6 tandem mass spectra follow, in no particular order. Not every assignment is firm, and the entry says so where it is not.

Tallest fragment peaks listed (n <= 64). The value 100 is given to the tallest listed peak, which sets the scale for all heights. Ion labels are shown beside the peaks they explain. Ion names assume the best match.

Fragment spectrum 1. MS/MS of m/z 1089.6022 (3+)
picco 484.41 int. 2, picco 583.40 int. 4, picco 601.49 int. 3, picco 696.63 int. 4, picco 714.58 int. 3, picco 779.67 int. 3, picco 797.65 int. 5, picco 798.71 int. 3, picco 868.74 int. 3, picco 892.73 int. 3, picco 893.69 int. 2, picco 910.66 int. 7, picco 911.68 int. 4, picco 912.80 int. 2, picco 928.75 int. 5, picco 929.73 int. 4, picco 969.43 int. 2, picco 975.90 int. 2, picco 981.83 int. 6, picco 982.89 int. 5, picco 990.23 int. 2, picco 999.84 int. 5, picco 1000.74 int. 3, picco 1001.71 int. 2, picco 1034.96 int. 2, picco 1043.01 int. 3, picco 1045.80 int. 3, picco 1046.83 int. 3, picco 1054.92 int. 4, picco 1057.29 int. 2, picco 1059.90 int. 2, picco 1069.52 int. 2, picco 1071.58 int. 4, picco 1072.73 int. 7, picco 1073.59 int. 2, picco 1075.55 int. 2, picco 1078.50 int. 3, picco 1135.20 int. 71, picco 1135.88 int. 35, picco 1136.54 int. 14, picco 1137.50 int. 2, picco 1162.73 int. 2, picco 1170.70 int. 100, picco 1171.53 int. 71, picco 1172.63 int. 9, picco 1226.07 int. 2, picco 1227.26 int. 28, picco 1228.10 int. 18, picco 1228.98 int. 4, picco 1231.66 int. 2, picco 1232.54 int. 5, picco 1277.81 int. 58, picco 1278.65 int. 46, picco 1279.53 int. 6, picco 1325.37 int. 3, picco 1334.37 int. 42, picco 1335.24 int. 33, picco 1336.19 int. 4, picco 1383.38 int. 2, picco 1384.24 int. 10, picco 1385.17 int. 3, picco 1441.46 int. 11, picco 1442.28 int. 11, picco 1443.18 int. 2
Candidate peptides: no reliable match

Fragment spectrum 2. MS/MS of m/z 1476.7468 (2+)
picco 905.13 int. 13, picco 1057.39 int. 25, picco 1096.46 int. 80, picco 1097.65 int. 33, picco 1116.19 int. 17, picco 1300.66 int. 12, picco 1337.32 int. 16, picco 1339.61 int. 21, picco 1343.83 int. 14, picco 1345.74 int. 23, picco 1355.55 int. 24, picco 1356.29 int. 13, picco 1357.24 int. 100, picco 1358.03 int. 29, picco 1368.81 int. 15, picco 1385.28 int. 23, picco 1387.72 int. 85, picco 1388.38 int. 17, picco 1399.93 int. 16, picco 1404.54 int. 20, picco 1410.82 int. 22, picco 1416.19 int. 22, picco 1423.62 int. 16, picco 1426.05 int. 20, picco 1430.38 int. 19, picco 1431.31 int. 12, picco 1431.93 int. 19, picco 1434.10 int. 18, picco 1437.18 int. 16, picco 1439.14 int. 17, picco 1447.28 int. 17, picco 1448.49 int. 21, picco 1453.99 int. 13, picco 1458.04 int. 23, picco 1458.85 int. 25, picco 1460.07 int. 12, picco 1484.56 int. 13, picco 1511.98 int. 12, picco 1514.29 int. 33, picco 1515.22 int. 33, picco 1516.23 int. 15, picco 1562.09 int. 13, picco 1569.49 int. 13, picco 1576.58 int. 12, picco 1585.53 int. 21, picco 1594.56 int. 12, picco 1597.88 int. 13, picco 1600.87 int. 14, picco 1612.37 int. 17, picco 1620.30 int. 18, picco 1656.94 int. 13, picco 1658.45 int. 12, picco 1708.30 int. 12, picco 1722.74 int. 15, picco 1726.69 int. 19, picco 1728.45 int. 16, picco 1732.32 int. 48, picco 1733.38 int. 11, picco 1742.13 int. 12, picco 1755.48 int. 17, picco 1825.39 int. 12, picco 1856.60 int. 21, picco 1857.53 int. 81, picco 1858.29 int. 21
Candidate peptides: unknown

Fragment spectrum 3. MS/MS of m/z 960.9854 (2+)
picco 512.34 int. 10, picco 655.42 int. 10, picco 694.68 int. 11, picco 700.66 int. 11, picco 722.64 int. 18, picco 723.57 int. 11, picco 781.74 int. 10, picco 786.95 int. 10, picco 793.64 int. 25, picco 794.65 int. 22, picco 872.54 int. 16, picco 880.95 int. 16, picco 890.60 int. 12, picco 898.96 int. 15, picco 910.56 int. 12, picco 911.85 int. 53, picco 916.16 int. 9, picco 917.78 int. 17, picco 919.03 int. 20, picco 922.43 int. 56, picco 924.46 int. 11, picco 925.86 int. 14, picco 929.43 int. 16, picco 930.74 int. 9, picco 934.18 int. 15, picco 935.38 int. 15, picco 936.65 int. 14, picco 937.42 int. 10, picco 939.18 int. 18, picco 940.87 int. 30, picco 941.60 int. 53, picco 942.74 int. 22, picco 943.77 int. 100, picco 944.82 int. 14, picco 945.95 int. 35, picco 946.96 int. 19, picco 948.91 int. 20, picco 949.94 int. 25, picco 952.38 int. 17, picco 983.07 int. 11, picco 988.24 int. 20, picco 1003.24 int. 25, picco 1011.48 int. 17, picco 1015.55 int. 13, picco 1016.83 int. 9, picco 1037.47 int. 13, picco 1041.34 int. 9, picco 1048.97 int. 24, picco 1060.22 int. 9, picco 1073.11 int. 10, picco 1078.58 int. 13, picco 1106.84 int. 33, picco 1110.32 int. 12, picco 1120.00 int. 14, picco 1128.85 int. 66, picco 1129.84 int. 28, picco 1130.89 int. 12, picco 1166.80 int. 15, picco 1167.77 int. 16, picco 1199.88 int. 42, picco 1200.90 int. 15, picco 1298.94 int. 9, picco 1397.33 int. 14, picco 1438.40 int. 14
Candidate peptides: unknown

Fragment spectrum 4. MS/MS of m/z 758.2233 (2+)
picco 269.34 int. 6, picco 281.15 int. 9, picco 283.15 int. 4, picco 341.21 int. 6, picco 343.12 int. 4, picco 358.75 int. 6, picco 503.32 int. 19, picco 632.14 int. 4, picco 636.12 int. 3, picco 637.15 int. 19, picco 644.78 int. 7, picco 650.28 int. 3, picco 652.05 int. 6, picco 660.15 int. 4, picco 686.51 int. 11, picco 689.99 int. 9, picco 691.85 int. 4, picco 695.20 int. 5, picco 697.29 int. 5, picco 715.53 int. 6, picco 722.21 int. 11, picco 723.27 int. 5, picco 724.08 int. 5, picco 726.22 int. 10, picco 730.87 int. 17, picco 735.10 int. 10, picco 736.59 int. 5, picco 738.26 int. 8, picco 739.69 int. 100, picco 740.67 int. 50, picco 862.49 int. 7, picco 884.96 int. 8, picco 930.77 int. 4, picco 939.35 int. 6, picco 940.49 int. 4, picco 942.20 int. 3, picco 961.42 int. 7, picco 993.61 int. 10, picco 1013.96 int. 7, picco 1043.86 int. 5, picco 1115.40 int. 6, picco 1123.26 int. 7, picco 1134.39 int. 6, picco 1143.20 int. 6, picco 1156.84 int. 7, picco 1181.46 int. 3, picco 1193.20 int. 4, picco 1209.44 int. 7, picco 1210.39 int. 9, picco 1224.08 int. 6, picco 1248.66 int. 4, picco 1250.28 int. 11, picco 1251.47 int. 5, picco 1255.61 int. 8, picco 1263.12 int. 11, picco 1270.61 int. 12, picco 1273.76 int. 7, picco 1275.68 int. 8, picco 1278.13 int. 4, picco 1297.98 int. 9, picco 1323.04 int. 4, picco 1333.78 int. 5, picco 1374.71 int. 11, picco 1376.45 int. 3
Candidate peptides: unassigned

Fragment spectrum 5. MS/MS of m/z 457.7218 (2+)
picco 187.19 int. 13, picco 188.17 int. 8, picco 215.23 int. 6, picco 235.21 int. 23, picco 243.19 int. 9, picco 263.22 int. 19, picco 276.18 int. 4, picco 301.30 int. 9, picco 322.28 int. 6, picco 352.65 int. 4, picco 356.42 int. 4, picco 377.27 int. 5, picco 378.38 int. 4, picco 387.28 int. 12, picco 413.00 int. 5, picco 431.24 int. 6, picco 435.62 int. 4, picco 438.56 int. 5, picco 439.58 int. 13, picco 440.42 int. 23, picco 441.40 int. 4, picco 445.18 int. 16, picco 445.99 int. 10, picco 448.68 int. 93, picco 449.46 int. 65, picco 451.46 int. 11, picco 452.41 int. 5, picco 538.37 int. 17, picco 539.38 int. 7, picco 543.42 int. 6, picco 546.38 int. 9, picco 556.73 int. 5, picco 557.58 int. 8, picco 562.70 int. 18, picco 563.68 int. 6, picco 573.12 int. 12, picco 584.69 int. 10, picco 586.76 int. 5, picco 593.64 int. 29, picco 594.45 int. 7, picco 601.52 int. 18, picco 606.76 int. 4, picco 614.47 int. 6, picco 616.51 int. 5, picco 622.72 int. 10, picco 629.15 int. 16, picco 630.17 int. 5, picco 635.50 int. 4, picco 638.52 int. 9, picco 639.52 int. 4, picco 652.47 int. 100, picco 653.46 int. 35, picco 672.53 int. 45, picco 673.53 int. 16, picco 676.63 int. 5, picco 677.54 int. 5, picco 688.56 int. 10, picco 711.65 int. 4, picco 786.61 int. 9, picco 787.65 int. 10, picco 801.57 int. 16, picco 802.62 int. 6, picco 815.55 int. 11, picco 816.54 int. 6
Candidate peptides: unidentified

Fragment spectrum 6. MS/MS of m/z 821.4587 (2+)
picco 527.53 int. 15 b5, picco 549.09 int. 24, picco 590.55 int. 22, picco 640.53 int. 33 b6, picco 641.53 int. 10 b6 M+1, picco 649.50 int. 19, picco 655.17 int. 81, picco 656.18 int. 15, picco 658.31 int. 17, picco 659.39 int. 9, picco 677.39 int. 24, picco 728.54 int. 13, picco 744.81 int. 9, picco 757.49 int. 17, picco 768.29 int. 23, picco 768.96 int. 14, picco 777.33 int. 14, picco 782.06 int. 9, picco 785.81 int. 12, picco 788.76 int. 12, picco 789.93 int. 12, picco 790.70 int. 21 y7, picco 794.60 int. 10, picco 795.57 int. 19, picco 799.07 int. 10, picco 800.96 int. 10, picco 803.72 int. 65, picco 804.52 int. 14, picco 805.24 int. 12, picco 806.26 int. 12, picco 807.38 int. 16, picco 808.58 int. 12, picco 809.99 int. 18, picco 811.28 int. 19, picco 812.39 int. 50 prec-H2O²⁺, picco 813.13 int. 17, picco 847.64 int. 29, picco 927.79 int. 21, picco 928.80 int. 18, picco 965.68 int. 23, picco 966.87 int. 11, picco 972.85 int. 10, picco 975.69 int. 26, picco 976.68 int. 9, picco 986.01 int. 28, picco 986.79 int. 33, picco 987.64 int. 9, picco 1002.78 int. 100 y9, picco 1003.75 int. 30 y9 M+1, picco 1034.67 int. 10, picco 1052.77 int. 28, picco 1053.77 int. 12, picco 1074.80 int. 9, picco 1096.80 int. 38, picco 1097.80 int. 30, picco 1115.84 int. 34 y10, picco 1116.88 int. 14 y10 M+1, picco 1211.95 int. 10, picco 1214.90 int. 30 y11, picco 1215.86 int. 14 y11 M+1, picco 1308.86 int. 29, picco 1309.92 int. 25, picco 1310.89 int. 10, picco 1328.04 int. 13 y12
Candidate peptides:
- ADKIVIPDSTVLENK [60%]
- something else [40%]

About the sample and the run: The sample under study is from Selaginella moellendorffii. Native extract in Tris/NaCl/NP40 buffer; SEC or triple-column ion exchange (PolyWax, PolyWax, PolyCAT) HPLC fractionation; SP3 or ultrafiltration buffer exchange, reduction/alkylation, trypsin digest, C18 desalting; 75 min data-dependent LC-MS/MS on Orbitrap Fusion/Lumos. Proteolysis was carried out with trypsin. Acquisition instrument: Orbitrap Fusion Lumos. Expect fragment mass errors of up to 0.5 m/z.